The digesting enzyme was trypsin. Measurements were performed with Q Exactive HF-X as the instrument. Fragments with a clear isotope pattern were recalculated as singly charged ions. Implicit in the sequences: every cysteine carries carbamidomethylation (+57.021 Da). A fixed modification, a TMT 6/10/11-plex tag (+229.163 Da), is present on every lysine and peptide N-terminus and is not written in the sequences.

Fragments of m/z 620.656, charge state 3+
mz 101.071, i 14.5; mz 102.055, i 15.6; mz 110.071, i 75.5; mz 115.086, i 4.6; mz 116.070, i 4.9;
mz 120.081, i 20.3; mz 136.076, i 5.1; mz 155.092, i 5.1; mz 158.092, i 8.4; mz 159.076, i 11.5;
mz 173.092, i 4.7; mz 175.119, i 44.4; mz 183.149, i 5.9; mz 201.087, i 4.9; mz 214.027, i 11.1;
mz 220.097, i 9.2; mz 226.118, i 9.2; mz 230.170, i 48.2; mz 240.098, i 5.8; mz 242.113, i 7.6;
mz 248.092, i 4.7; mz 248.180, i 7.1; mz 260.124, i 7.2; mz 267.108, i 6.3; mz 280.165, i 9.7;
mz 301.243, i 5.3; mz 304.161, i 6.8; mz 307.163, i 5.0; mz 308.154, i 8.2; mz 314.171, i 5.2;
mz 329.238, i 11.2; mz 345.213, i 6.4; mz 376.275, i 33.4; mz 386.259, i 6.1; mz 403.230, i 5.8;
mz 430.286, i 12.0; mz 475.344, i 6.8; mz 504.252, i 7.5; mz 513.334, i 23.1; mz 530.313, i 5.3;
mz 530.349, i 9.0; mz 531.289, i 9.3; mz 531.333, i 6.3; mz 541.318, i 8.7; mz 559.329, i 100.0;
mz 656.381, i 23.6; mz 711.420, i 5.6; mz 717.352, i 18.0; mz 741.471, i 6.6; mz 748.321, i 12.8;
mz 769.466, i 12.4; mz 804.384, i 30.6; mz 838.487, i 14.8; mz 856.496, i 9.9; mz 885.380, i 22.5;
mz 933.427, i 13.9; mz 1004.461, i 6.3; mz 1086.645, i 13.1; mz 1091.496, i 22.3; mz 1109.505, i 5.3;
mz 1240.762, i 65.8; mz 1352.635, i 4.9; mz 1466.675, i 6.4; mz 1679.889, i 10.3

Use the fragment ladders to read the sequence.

Precursor (3+) at m/z 620.656: neutral mass 1858.946 Da.

y ions, from the C-terminus, starting at water plus a proton (19.018):
y1 175.119: +156.101 = R
y2 304.161: +129.042 = E
y3 403.230: +99.069 = V
y4 531.289: +128.059 = Q
y 717.352: +186.063 = a gap, perhaps W, or A + D, or E + G
y 804.384: +87.032 = S
y 933.427: +129.043 = E
y 1004.461: +71.034 = A
y 1091.496: +87.035 = S
From the last y ion to the intact peptide (MH+): 768.46 = an open gap

Beginning at a proton (1.007), read the b ions from the N-terminus:
b1 329.238: +328.231 = V with the terminal +229.16
b2 430.286: +101.048 = T
b3 559.329: +129.043 = E
b4 656.381: +97.052 = P
b5 769.466: +113.085 = L/I
b6 856.496: +87.030 = S

Putting the steps together: VTEPLSAES[gap 186.063]QVER. This is not a full sequence. L stands for leucine or isoleucine, which have the same mass.

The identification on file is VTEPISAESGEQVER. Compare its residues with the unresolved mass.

The gap of 186.063 is GE, calculated 186.064.
Peptide mass: 1858.948 Da (calculated).

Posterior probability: 99%
Annotated peaks: 101.071 [immonium Q], 102.055 [immonium E], 158.092 [y1-NH3], 175.119 [y1], 230.170 [cleaved tag], 301.243 [a1], 304.161 [y2], 329.238 [b1], 403.230 [y3], 430.286 [b2], 531.289 [y4], 531.333 [a3], 541.318 [b3-H2O], 559.329 [b3], 656.381 [b4], 717.352 [y6], 741.471 [a5], 769.466 [b5], 804.384 [y7], 838.487 [b6-H2O], 856.496 [b6], 933.427 [y8], 1004.461 [y9], 1091.496 [y10]